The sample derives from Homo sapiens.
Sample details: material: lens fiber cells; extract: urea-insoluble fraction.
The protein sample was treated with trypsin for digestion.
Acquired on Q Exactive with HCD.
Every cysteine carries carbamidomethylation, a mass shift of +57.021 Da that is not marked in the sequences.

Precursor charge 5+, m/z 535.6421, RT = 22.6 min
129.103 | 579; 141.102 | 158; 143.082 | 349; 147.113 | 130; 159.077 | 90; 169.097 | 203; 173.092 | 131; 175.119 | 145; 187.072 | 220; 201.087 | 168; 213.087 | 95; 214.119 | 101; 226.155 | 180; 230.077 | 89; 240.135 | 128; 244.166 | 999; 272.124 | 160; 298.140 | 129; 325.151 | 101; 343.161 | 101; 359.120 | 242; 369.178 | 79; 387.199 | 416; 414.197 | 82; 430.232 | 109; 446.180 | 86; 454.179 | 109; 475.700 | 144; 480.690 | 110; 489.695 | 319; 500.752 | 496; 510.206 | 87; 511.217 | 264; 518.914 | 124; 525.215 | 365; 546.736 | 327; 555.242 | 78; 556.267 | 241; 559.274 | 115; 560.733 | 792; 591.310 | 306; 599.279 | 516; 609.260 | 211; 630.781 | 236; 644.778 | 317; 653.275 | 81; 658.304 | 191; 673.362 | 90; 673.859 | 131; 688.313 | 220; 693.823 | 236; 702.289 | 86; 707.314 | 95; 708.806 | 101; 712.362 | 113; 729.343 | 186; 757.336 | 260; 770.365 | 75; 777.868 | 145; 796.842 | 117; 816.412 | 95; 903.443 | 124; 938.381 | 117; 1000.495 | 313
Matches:
1) AAEAAAAPAESAAPAAGEEPSKEEGEPK with a calcium ion in place of two protons (+37.947 Da) (unlocalised) - 90%
Source protein: Brain acid soluble protein 1 (BASP1, P80723)
Protein positions: 122-149
Taxon: Homo sapiens
Observed mass: 2673.174 Da
Peak labels:
129.103 | 579 y1-H2O+; 141.102 | 158 unassigned; 143.082 | 349 b2+; 147.113 | 130 y1+; 159.077 | 90 unassigned; 169.097 | 203 unassigned; 173.092 | 131 unassigned; 175.119 | 145 unassigned; 187.072 | 220 unassigned; 201.087 | 168 unassigned; 213.087 | 95 unassigned; 214.119 | 101 internal-AAA; 226.155 | 180 y2-H2O+; 230.077 | 89 unassigned; 240.135 | 128 internal-AAP; 244.166 | 999 y2+; 272.124 | 160 b3+; 298.140 | 129 unassigned; 325.151 | 101 b4-H2O+; 343.161 | 101 b4+; 359.120 | 242 unassigned; 369.178 | 79 unassigned; 387.199 | 416 unassigned; 414.197 | 82 b5+; 430.232 | 109 y4+; 446.180 | 86 unassigned; 454.179 | 109 unassigned; 475.700 | 144 unassigned; 480.690 | 110 unassigned; 489.695 | 319 unassigned; 500.752 | 496 y9++; 510.206 | 87 unassigned; 511.217 | 264 unassigned; 518.914 | 124 y15+++; 525.215 | 365 unassigned; 546.736 | 327 unassigned; 555.242 | 78 internal-PAAGEE; 556.267 | 241 b7+; 559.274 | 115 y5+; 560.733 | 792 unassigned; 591.310 | 306 unassigned; 599.279 | 516 unassigned; 609.260 | 211 unassigned; 630.781 | 236 unassigned; 644.778 | 317 unassigned; 653.275 | 81 unassigned; 658.304 | 191 y12++; 673.362 | 90 unassigned; 673.859 | 131 unassigned; 688.313 | 220 y6+; 693.823 | 236 y13++; 702.289 | 86 unassigned; 707.314 | 95 unassigned; 708.806 | 101 unassigned; 712.362 | 113 unassigned; 729.343 | 186 y14++; 757.336 | 260 unassigned; 770.365 | 75 unassigned; 777.868 | 145 y15++; 796.842 | 117 unassigned; 816.412 | 95 y7+; 903.443 | 124 y8+; 938.381 | 117 unassigned; 1000.495 | 313 y9+